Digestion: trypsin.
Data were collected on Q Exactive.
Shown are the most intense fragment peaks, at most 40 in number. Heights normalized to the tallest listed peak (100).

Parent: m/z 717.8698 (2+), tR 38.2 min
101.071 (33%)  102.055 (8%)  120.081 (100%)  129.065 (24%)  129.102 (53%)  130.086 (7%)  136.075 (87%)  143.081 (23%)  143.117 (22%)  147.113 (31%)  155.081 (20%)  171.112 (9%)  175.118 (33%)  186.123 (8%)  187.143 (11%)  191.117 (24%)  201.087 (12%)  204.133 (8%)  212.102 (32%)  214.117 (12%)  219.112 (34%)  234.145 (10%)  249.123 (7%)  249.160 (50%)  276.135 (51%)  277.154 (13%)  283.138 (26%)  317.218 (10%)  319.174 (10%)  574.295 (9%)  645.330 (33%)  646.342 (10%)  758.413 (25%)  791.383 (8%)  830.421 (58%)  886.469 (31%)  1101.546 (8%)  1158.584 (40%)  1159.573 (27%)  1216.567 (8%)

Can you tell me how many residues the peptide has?
Its length is 13 residues.

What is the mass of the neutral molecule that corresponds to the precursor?
A neutral mass of 1433.725 Da follows from (m/z − 1.00728) × 2.

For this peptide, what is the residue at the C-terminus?
R, that is, arginine.

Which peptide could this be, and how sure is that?
IYGSQQLAEQAAR
P(correct): 99%

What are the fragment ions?
immonium Q 101.071 | immonium E 102.055 | immonium Y 136.075 | y1 175.118 | a2 249.160 | b2 277.154 | y5 574.295 | y6 645.330 | y7 758.413 | y8 886.469 | y11 1158.584
Probably mixed in: FAGAEEPSEAELGK, 2+, precursor 717.84. Ions: y1 147.113 | y2 204.133 | b2 219.112 | b3 276.135 | y3 317.218 | y6 646.342 | y8 830.421 | y12 1216.567